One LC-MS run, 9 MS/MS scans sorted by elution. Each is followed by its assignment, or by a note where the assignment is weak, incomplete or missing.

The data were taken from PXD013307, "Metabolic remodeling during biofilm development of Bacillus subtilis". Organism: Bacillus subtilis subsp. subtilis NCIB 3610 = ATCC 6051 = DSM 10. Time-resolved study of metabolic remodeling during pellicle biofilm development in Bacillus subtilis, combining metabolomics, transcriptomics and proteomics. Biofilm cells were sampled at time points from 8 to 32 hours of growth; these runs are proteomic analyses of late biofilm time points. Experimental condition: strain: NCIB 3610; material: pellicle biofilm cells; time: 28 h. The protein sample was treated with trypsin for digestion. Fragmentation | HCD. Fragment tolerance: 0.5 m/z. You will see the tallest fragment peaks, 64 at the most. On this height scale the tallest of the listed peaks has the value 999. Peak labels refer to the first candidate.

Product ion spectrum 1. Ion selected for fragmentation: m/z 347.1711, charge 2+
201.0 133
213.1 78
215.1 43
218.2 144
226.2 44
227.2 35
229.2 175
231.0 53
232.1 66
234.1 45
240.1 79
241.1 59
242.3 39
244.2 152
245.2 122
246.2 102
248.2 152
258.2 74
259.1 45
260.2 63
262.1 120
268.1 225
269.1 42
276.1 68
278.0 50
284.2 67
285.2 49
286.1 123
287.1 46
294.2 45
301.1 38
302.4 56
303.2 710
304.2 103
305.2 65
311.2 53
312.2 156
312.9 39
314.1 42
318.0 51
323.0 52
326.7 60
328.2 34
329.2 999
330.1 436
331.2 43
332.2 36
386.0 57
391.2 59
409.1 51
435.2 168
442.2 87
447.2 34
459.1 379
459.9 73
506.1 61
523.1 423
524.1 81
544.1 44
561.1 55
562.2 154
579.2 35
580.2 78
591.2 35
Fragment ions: -
Candidate sequences: no reliable match

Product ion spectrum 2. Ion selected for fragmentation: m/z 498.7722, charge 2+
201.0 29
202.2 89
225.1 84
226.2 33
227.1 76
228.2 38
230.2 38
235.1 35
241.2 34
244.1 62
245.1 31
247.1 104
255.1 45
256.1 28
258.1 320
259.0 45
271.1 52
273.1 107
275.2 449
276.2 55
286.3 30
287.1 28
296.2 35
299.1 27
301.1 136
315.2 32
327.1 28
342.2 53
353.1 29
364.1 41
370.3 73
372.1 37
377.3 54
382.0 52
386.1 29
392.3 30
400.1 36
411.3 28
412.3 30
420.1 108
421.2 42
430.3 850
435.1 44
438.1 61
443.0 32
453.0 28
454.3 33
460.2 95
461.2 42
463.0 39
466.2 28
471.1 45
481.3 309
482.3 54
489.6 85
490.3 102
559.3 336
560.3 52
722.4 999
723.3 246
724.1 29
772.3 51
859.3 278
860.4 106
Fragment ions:
a2: 247.1
b2: 275.2
y3-NH3: 342.2
b3-H2O: 420.1
b3-H2O isotope: 421.2
y7++: 430.3
b3: 438.1
y4: 460.2
precursor-H2O++: 489.6
y5: 559.3
y5 isotope: 560.3
y6: 722.4
y6 isotope: 723.3
y7: 859.3
y7 isotope: 860.4
Candidate sequences:
  HHYVTAIR, 0.80

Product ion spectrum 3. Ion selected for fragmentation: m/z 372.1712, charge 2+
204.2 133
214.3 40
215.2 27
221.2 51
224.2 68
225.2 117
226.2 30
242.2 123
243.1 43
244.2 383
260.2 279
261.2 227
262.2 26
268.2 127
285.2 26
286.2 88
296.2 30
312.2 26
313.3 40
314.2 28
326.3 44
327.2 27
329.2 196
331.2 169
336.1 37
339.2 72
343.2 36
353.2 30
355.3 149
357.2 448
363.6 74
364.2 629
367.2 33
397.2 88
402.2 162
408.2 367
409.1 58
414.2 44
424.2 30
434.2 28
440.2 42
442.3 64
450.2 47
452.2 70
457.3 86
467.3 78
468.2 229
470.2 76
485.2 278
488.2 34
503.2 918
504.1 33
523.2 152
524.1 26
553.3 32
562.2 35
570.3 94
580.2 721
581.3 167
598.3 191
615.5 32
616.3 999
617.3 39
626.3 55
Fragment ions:
y2: 204.2
y3: 261.2
b3: 336.1
y4: 408.2
y4 isotope: 409.1
y5: 523.2
y5 isotope: 524.1
y6-H2O: 562.2
y6: 580.2
y6 isotope: 581.3
Candidate sequences:
  YGDFGGK, 0.85
Calculated mass: 742.3286 Da
Matched intensity: 21%
Bond coverage: 5 of 6
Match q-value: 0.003

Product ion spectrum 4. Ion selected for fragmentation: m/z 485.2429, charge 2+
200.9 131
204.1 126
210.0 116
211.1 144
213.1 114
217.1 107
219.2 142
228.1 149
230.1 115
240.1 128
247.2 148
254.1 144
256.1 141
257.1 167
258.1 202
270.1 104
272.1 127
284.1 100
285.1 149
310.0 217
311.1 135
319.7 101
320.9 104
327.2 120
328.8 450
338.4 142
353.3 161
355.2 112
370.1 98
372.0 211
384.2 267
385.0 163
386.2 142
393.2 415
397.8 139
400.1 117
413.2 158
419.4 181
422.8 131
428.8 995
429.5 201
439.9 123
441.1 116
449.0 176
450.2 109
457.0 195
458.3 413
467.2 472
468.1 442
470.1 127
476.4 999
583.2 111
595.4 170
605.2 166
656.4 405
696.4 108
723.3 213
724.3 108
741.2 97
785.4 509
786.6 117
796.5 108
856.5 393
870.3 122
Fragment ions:
a2: 219.2
b2: 247.2
y3: 467.2
precursor-H2O++: 476.4
y4: 595.4
y5: 723.3
y5 isotope: 724.3
y6: 870.3
Candidate sequences:
  VFQQEYR, 0.75

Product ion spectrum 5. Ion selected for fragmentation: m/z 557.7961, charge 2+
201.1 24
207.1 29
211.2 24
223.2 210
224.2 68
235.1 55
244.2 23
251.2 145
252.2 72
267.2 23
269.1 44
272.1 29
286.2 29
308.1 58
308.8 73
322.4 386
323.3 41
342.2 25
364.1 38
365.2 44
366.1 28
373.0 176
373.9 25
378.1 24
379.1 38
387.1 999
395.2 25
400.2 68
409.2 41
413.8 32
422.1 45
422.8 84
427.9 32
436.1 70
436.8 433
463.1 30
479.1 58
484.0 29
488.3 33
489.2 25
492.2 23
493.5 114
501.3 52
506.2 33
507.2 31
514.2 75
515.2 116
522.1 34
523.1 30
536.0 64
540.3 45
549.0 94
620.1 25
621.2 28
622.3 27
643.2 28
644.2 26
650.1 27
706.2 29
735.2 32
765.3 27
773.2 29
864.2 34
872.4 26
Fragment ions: -
Candidate sequences: no reliable match

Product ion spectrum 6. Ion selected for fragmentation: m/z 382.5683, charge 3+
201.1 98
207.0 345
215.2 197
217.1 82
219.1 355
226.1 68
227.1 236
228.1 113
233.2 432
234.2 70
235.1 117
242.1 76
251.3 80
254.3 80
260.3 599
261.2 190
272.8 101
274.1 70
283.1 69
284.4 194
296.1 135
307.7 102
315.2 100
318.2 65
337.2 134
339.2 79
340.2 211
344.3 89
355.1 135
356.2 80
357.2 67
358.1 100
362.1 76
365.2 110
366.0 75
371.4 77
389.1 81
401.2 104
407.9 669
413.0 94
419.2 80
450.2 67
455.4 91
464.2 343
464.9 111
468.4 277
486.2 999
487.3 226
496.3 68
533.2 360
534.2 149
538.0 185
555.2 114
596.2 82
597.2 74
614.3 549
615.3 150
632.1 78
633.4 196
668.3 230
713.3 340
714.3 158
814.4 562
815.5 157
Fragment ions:
b2-H2O: 201.1
b2: 219.1
y2-H2O: 242.1
y2: 260.3
y5++: 307.7
y3: 389.1
y7++: 407.9
y8++: 464.2
y4: 486.2
y4 isotope: 487.3
y9++: 538.0
y5: 614.3
y5 isotope: 615.3
y6: 713.3
y6 isotope: 714.3
y7: 814.4
y7 isotope: 815.5
Candidate sequences:
  AFITVKPEIK, 0.98
Calculated mass: 1144.6856 Da
Matched intensity: 48%
Bond coverage: 8 of 9
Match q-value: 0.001

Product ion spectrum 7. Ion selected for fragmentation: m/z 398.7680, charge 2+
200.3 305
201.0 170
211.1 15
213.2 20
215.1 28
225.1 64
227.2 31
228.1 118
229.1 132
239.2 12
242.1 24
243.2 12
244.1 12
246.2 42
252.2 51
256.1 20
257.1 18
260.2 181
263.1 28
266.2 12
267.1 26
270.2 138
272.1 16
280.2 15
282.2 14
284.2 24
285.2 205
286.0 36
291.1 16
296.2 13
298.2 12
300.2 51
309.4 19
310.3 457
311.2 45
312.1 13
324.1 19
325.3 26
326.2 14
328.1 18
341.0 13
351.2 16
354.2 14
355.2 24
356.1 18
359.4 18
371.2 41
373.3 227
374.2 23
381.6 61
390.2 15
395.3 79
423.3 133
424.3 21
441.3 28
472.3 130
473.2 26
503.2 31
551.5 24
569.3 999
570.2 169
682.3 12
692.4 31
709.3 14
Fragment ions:
b2: 228.1
y2-H2O: 242.1
y2: 260.2
y5++: 285.2
b3: 325.3
y3-H2O: 355.2
y3: 373.3
y3 isotope: 374.2
y4: 472.3
y4 isotope: 473.2
y5: 569.3
y5 isotope: 570.2
Candidate sequences:
  NIPVILK, 0.85
Calculated mass: 795.5218 Da
Matched intensity: 46%
Bond coverage: 4 of 6
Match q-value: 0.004

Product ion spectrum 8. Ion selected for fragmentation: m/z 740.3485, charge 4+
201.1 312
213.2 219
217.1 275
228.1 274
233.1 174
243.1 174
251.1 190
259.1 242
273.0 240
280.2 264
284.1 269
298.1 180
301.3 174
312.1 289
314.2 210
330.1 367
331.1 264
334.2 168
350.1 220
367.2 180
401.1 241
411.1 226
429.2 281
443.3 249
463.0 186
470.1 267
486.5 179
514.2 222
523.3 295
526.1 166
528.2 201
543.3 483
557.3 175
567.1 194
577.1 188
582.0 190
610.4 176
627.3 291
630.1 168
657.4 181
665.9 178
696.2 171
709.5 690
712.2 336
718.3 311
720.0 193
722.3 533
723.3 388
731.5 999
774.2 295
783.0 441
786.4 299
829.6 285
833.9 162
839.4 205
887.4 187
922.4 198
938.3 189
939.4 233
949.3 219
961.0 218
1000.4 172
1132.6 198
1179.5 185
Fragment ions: -
Candidate sequences: not identified

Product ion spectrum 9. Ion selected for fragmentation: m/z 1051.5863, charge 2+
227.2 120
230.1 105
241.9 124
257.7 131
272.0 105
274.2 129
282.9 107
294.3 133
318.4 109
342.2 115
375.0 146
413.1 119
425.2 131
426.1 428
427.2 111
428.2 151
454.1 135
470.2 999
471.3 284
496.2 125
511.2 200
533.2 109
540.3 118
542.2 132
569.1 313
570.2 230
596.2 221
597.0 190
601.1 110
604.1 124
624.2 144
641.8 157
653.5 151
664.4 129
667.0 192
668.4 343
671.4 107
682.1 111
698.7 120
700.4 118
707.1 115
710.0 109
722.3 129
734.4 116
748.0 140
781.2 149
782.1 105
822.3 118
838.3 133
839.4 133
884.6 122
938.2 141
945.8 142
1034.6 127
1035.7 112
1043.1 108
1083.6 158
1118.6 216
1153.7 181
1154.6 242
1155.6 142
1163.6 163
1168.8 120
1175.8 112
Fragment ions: -
Candidate sequences: unknown